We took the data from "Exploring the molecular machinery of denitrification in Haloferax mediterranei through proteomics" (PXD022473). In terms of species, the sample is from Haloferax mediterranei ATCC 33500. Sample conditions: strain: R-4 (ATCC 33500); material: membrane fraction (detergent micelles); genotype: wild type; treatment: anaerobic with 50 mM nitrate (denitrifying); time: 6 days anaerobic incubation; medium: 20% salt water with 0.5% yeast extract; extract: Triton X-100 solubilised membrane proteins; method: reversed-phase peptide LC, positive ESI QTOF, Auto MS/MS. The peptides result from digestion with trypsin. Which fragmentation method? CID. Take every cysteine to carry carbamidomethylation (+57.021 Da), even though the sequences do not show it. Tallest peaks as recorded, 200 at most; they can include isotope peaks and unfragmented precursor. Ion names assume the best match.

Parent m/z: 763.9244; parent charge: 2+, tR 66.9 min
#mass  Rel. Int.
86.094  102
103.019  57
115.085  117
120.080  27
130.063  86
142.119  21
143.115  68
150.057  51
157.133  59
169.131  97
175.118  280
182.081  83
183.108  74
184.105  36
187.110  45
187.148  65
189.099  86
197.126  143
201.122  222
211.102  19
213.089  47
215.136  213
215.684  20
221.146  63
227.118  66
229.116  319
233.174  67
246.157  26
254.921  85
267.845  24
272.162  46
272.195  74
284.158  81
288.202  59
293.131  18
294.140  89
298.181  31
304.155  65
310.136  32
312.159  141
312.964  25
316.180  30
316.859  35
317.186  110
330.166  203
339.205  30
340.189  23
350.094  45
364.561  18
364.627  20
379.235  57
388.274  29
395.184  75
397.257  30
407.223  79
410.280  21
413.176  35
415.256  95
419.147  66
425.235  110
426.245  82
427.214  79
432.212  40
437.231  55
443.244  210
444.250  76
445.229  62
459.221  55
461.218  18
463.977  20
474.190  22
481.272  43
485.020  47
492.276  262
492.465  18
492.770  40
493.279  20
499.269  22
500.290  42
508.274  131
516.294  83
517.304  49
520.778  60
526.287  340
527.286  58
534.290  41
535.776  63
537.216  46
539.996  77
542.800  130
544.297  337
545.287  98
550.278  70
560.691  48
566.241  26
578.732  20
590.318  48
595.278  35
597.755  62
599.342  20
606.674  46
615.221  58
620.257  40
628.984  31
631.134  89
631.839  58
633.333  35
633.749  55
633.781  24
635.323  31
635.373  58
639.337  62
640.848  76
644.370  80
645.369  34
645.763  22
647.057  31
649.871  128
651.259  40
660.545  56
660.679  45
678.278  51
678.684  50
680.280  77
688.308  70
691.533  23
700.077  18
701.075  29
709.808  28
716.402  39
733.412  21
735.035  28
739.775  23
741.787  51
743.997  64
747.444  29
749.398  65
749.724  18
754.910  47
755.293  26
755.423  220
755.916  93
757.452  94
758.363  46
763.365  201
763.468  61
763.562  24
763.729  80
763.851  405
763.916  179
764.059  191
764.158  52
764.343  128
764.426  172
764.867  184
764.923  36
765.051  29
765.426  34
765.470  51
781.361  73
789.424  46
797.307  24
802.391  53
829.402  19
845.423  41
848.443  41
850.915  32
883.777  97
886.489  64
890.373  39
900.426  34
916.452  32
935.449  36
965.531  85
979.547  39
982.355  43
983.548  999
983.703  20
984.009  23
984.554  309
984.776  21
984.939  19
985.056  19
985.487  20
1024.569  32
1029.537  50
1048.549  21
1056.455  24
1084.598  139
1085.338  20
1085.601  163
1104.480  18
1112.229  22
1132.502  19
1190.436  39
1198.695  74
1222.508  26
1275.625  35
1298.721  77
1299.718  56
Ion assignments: y1+ +R at 175.12; y2+ +A at 246.16; y6+ at 644.37; y7+ +L at 757.45; y7++ at 379.24; y8+ +E at 886.49; y9+ +P at 983.55; y9++ at 492.28; y10+ +T at 1084.60; y10++ at 542.80; y11++ +L at 599.34; y12+ +T at 1298.72; y12++ at 649.87; b2+ +EV at 229.12; b3+ +T at 330.17; b4+ +L at 443.24; b5+ +T at 544.30; y9-H2O+ at 965.53; y10-NH3++ at 534.29; b3-H2O+ at 312.16; b4-H2O+ at 425.24; b5-H2O+ at 526.29; a2+ at 201.12; a4+ at 415.26; prec-H2O++ at 754.91; prec-NH3++ at 755.42; prec++ at 763.92; internal TL-H2O at 197.13; internal TL at 215.14; imm. L/I at 86.09; b4+ isotope at 444.25; b5-H2O+ isotope at 527.29; y6+ isotope at 645.37; y9+ isotope at 984.55; y10+ isotope at 1085.60; y12+ isotope at 1299.72
Best hit: EVTLTPELTPTVAR
Estimated probability: 0.99
Monoisotopic mass: 1525.8352 Da
Precursor error: -0.6 ppm
Matched intensity: 41%
Taxon: Haloferax mediterranei